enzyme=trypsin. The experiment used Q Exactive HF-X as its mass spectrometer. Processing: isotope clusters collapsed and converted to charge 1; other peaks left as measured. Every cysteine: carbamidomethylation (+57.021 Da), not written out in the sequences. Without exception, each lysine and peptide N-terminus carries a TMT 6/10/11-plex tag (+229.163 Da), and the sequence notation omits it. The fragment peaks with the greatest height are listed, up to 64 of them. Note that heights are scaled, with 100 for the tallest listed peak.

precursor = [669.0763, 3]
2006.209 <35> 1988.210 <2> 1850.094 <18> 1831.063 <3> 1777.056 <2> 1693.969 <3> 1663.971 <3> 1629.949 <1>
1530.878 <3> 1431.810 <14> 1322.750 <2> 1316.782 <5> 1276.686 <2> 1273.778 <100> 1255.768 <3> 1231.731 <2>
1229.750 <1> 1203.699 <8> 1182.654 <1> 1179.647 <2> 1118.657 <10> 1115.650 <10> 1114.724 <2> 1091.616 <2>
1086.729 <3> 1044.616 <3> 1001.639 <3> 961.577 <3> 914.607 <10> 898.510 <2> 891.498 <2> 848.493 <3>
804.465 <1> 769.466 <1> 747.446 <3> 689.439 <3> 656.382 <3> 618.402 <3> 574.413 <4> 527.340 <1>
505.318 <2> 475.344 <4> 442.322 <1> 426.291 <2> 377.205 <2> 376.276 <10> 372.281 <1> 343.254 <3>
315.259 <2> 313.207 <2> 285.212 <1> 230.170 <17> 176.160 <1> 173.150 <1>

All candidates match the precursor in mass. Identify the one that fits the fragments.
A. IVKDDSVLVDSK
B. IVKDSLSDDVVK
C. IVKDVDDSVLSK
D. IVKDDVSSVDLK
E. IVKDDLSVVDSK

IVKDSLSDDVVK, option B. How many b and y ions match? 6 for A, 16 for B, 6 for C, 6 for D and 7 for E.

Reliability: 99%
Ions assigned: {"whole tag": 230.170, "a1": 315.259, "b1": 343.254, "y1": 376.276, "b2": 442.322, "y2": 475.344, "y3": 574.413, "y4": 689.439, "y5": 804.465, "y6": 891.498, "b4": 914.607, "b5": 1001.639, "a6": 1086.729, "y8": 1091.616, "b6": 1114.724, "b8": 1316.782, "b9": 1431.810, "b10": 1530.878, "b11": 1629.949}